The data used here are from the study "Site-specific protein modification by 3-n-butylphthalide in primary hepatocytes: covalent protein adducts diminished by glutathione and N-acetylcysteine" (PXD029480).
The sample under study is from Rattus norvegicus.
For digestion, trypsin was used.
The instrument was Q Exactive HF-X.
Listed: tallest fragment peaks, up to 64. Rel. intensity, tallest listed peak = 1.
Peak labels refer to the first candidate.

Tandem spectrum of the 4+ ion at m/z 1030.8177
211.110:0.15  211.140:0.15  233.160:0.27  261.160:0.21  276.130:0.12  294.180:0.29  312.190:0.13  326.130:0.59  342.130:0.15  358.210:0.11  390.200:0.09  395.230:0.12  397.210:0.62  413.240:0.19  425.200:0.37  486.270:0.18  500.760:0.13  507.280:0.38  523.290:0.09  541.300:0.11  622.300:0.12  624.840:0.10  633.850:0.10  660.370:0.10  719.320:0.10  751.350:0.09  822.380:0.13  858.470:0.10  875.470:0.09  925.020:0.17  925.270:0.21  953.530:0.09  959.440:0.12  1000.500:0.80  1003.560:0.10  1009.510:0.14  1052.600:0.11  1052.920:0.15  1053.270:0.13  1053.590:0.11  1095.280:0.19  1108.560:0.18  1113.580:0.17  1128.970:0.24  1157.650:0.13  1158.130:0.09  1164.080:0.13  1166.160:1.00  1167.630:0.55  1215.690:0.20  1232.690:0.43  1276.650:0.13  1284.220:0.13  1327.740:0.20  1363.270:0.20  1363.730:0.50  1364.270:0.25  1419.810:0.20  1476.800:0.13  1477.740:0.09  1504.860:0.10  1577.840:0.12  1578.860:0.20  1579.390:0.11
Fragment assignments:
- y5, 507.280
- y6, 622.300
- y7, 751.350
- y8, 822.380
- y9, 959.440
- y22(2+), 1166.160
- y23(2+), 1215.690
- y24(2+), 1284.220
- y25(2+), 1327.740
- y26(2+), 1363.270
- y27(2+), 1419.810
- y29(2+), 1504.860
- y29(3+), 1003.560
- y30(3+), 1052.600
- y32(3+), 1095.280
- y33(3+), 1128.970
- y36(3+), 1232.690
- b2, 211.110
- b3, 326.130
- b4, 425.200
- y22-17(2+), 1157.650
- a4, 397.210
- internal PTL-18, 294.180
- internal PTL, 312.190
- internal PTLT, 413.240
- internal PTLTGA, 541.300
Best match: [Gln->pyro-Glu]-QVDVPTLTGAFGILASHVPTLQVLRPGLVVVHAEDGTTTK (0.90)
Precursor error: +1.2 ppm
Explained intensity: 50%
Bond coverage: 18 of 39
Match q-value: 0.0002
Order not shown by the fragments: Q1-V2, P5-L7, G9-A10, G12-I13, P19-V31, G36-K40